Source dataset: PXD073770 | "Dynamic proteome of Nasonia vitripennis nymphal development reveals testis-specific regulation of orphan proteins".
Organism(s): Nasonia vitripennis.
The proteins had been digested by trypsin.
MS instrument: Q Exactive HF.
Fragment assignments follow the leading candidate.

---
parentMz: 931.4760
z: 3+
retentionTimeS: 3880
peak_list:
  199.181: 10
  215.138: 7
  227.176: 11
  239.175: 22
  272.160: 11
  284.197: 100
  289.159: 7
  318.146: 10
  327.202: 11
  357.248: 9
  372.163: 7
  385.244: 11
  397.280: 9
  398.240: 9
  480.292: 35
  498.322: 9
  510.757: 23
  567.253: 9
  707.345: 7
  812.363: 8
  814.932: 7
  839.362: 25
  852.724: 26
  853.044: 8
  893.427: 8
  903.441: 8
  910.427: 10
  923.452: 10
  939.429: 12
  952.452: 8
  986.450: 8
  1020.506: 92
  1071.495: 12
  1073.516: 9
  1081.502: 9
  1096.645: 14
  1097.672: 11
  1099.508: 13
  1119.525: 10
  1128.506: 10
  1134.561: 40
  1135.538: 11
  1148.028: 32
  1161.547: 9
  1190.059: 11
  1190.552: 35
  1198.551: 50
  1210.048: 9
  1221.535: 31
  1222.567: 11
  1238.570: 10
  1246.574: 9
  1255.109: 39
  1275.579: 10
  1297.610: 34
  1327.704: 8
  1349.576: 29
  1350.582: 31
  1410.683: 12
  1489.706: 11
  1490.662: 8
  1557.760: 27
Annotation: 480.292 [y4]; 923.452 [y8]; 1020.506 [y9]; 510.757 [y9^2]; 1134.561 [y10]; 1297.610 [y11]; 1410.683 [y12]; 1557.760 [y13]; 1119.525 [y19^2]; 1148.028 [y20^2]; 1198.551 [y21^2]; 284.197 [b3]; 397.280 [b4]; 498.322 [b5]; 1255.109 [b23^2]; 952.452 [y16-H2O^2]; 1190.059 [y21-NH3^2]; 1246.574 [y22-NH3^2]; 199.181 [int(LI-CO)]; 215.138 [int(IT)]; 227.176 [int(LI)]; 272.160 [int(ITG)]; 385.244 [int(IITG)]
Putative IDs:
* GLIITGSNDNHIFIYNPGEEQPVHK 99%
PTMs: none; Formula: C125H190N34O39; Explained intensity: 54%; Bonds covered: 12 of 24; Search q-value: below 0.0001; Observed mass: 2791.406 Da